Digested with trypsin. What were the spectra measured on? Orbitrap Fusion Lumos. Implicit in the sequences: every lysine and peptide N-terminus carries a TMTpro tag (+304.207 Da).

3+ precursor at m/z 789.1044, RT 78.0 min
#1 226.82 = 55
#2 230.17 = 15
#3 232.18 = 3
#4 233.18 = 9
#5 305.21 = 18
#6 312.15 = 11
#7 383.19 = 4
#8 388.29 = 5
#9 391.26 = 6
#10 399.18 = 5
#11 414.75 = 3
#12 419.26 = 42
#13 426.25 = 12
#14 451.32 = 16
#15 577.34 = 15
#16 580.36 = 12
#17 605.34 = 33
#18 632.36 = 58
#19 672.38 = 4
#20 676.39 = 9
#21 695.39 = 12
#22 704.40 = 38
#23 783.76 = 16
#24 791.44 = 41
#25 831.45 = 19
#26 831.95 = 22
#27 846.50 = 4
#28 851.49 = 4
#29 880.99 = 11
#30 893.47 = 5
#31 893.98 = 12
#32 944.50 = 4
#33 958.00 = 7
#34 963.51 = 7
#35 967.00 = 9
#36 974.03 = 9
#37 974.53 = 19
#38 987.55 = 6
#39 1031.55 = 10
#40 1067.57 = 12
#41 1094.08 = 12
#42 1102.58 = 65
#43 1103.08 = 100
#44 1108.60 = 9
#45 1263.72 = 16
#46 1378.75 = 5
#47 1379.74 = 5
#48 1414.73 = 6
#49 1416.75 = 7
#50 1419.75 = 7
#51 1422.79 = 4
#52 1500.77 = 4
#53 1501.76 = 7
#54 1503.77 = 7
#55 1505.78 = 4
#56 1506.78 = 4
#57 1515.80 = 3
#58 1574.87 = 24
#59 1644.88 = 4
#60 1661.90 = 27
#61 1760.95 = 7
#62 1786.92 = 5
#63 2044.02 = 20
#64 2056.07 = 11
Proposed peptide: NWVSPVDAIVERDEK
Probability: 99%
Could also be: nothing close
Molecular formula: C93[13C]14H171N23[15N]4O32
Precursor mass error: -0.9 ppm
Matched intensity: 61%
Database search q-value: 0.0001
Stretches of unproven order: P5-V6, A8-E11
Fragment annotation:
#1 226.82 = 55 = n/a
#2 230.17 = 15 = n/a
#3 232.18 = 3 = n/a
#4 233.18 = 9 = n/a
#5 305.21 = 18 = tag ion
#6 312.15 = 11 = internal PVD
#7 383.19 = 4 = internal PVDA
#8 388.29 = 5 = n/a
#9 391.26 = 6 = a1
#10 399.18 = 5 = internal SPVD
#11 414.75 = 3 = n/a
#12 419.26 = 42 = b1
#13 426.25 = 12 = y4(2+)
#14 451.32 = 16 = y1
#15 577.34 = 15 = a2
#16 580.36 = 12 = y2
#17 605.34 = 33 = b2
#18 632.36 = 58 = y8(2+)
#19 672.38 = 4 = n/a
#20 676.39 = 9 = n/a
#21 695.39 = 12 = y3
#22 704.40 = 38 = b3
#23 783.76 = 16 = n/a
#24 791.44 = 41 = b4
#25 831.45 = 19 = y12(2+)
#26 831.95 = 22 = y12(2+) 13C
#27 846.50 = 4 = n/a
#28 851.49 = 4 = y4
#29 880.99 = 11 = y13(2+)
#30 893.47 = 5 = b13(2+)
#31 893.98 = 12 = n/a
#32 944.50 = 4 = n/a
#33 958.00 = 7 = b14(2+)
#34 963.51 = 7 = y5-NH3
#35 967.00 = 9 = n/a
#36 974.03 = 9 = y14(2+)
#37 974.53 = 19 = y14(2+) 13C
#38 987.55 = 6 = b6
#39 1031.55 = 10 = n/a
#40 1067.57 = 12 = n/a
#41 1094.08 = 12 = n/a
#42 1102.58 = 65 = b7
#43 1103.08 = 100 = n/a
#44 1108.60 = 9 = n/a
#45 1263.72 = 16 = y8
#46 1378.75 = 5 = y9
#47 1379.74 = 5 = y9 13C
#48 1414.73 = 6 = n/a
#49 1416.75 = 7 = n/a
#50 1419.75 = 7 = n/a
#51 1422.79 = 4 = n/a
#52 1500.77 = 4 = n/a
#53 1501.76 = 7 = n/a
#54 1503.77 = 7 = n/a
#55 1505.78 = 4 = n/a
#56 1506.78 = 4 = n/a
#57 1515.80 = 3 = n/a
#58 1574.87 = 24 = y11
#59 1644.88 = 4 = y12-NH3
#60 1661.90 = 27 = y12
#61 1760.95 = 7 = y13
#62 1786.92 = 5 = n/a
#63 2044.02 = 20 = n/a
#64 2056.07 = 11 = n/a